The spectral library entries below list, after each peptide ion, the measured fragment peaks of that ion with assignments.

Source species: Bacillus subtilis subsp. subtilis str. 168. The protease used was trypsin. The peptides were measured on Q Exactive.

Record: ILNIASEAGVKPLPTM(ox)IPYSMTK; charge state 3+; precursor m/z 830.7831
120.0812, 7
129.1024, 71 = y1-H2O
130.0862, 6 = y1-NH3
136.0759, 12 = imm. Y
147.1129, 12 = y1
175.0868, 5
183.1130, 8
183.1493, 4 = internal PL-CO
185.1287, 4 = internal IA
199.1807, 78 = a2
200.1393, 45 = internal LN-CO
211.1441, 4 = internal PL
215.1397, 5
224.0409, 4
227.1753, 52 = b2
228.1343, 42 = internal LN
233.1299, 3
248.1604, 13 = y2
250.1187, 17
270.1085, 4 = internal ASE-H2O
288.1188, 4 = internal ASE
296.1960, 4
299.1720, 16 = internal NIA
339.2398, 5 = internal KPL
341.2187, 100 = b3
345.1398, 5 = internal SEAG
348.1547, 5 = internal PYS
367.2339, 7
379.2003, 5 = y3
395.2293, 6
412.2532, 17 = internal LNIA
426.1977, 5
426.3075, 16 = a4
442.3025, 4
444.2088, 5
454.3016, 4 = b4
466.2331, 10 = y4
480.3156, 4
487.2502, 4
497.2355, 6
515.2458, 5
566.3659, 4
572.2956, 3
726.3492, 48 = y6
797.4573, 4
803.4128, 3
839.4336, 4 = y7
840.4407, 4
875.4233, 5
964.4843, 4
984.5110, 4
1003.4882, 5
1029.5590, 5
1117.5160, 3
1120.5648, 5 = y10-CH4SO
1184.5729, 16 = y10
1185.5488, 10
1311.6920, 5
1330.6945, 19
1394.7050, 46 = y12
1965.9830, 6
1973.0312, 15 = y19-CH4SO
2037.0306, 26 = y19
2264.1689, 11 = y21
ID confidence: confident, 99%